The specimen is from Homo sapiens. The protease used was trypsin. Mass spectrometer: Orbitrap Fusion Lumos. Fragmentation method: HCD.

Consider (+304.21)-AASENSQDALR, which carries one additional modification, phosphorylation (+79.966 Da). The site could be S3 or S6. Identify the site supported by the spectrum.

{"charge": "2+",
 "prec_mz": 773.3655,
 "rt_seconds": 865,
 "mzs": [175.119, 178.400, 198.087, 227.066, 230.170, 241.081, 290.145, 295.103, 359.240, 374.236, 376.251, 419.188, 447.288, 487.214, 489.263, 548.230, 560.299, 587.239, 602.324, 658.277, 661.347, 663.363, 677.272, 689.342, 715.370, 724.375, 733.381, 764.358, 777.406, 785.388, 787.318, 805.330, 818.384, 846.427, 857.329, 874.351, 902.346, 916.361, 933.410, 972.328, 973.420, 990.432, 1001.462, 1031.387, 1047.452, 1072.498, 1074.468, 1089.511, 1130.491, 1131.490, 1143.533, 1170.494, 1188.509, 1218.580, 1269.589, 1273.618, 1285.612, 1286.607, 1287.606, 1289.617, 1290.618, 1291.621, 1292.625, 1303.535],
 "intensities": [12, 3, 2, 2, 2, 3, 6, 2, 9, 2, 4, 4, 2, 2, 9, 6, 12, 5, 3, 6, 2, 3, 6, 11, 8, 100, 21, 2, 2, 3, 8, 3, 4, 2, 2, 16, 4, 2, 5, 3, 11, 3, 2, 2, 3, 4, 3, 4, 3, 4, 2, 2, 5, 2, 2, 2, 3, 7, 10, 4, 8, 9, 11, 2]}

b4 at 663.363 and b5 at 777.406 can be explained by S6 but not by S3. (+304.21)-AASENS(+79.97)QDALR, with S6 as the site.

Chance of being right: 99%
Ions assigned:
175.119: y1
359.240: y3
376.251: b1
447.288: b2
602.324: y5
663.363: b4
724.375: precursor-H3PO4^2
764.358: precursor-H2O^2
777.406: b5
785.388: y7-H3PO4
846.427: b6-H3PO4
1001.462: y9-H3PO4
1072.498: y10-H3PO4
1089.511: b8-H3PO4